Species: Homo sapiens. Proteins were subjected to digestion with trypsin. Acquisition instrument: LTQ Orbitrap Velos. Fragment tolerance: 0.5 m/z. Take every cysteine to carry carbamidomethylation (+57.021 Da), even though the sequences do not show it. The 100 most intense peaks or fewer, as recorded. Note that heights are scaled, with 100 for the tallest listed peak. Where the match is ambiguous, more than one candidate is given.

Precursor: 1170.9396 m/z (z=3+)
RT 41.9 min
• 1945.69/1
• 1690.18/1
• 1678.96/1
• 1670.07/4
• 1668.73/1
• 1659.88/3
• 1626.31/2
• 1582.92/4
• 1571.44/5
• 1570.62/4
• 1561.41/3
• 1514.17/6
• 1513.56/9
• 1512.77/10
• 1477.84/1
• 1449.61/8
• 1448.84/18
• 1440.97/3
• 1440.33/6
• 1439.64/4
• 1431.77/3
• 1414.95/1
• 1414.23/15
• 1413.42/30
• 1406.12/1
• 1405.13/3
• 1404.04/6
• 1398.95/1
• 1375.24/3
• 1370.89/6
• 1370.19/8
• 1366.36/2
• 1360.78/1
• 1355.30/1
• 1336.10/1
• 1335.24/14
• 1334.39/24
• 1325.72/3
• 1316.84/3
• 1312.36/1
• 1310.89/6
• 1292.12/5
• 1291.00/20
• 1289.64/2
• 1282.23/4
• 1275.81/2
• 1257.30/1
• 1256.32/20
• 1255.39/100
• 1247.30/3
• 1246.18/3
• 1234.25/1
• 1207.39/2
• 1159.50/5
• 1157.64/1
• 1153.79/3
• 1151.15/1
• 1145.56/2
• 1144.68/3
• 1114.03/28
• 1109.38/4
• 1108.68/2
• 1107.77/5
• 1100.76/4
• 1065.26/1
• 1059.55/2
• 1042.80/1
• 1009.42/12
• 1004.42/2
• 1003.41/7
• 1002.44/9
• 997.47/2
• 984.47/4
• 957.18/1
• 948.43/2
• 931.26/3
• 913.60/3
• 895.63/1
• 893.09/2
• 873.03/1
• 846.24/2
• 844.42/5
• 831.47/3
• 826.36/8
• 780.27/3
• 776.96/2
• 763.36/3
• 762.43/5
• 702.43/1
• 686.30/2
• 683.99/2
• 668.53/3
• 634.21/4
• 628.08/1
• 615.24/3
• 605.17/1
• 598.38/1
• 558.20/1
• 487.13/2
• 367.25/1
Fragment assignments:
b5: 487.13
b6: 615.24
y6: 762.43
y6 M+1: 763.36
b9-H2O: 826.36
b9: 844.42
b10: 931.26
b11-H2O: 984.47
b11: 1002.44
y23²⁺: 1255.39
y24²⁺: 1291.00
b27²⁺: 1310.89
y25²⁺: 1334.39
b28²⁺: 1375.24
y27²⁺: 1413.42
y28²⁺: 1448.84
y29²⁺: 1512.77
y30-H2O²⁺: 1561.41
y30²⁺: 1570.62
b33-H2O²⁺: 1659.88
y32²⁺: 1670.07
Proposed sequence: GDKADKASASAPAPASATEILLTPAREEQPPQHR (very high, 99%)
PTMs: none
Precursor mass error: +3.0 ppm
Explained intensity: 47%
Cleavages seen: 10 of 33
Protein match: Integral membrane protein 2C (ITM2C, Q9NQX7)
Taxon: Homo sapiens
Neutral mass: 3509.797 Da